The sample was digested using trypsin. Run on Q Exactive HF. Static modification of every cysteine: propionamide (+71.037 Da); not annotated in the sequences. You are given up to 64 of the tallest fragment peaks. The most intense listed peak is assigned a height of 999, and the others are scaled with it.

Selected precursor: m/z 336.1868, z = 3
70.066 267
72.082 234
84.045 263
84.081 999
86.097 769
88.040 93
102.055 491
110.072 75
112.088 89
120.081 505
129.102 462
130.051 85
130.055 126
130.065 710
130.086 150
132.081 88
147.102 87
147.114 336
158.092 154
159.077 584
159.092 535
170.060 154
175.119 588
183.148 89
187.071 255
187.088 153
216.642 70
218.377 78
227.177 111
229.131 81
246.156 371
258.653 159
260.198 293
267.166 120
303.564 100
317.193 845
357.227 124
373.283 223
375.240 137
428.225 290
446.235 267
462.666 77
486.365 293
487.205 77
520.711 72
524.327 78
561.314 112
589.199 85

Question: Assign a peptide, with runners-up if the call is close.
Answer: KFVWEAAR
Reliability: almost certain

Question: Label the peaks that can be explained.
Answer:
m/z 84.081: imm K-NH3
m/z 317.193: y3+
m/z 175.119: y1+
m/z 159.092: imm W
m/z 120.081: imm F
m/z 102.055: imm E
m/z 246.156: y2+
m/z 428.225: y4-H2O+
m/z 446.235: y4+
m/z 84.045: imm E-H2O
m/z 72.082: imm V
m/z 158.092: y1-NH3+
m/z 375.240: b3+
m/z 357.227: b3-H2O+
m/z 561.314: b4+
m/z 112.088: imm R-NH3
m/z 229.131: y2-NH3+

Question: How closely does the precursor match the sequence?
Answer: By calculation the m/z is 336.1871, which means an error of -1.0 ppm.

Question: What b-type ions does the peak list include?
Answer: b3 and b4.

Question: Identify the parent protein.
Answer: Carnosine synthase 1 (CARNS1, A0AAA9TNE9), residues 544 to 551; the same sequence is also encoded elsewhere (other genes: 1).

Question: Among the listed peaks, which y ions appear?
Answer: y1, y2, y3 and y4.